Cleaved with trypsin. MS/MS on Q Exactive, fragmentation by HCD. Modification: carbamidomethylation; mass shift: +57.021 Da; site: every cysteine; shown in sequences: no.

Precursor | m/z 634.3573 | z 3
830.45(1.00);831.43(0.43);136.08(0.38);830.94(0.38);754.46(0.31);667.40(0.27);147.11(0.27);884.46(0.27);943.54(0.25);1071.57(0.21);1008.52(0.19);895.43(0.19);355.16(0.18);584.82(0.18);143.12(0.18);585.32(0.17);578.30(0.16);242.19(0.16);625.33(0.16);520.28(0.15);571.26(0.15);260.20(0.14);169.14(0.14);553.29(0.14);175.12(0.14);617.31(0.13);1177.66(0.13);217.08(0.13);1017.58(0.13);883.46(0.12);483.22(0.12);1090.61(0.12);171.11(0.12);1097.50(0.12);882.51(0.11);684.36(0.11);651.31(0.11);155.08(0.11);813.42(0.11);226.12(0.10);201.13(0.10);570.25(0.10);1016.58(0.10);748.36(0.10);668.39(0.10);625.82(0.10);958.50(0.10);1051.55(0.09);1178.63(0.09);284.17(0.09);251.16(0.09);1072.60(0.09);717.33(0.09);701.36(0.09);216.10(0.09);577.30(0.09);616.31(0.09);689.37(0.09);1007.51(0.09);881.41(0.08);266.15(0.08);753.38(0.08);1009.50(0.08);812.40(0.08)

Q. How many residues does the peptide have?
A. Peptide length = 17 residues.

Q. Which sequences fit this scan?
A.
* IKPGAEQSFLYGNHVLK [very high, 99%]

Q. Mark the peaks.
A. 136.08 imm(Y); 147.11 y1; 226.12 int. PGA; 242.19 b2; 260.20 y2; 483.22 int. PGAEQ; 570.25 int. PGAEQS; 667.40 y6; 753.38 y13²⁺; 813.42 y7-NH3; 830.45 y7; 943.54 y8; 958.50 b9; 1071.57 b10; 1090.61 y9; 1177.66 y10

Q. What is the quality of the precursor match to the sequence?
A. We calculate m/z 634.3475, so the error is +15.4 ppm.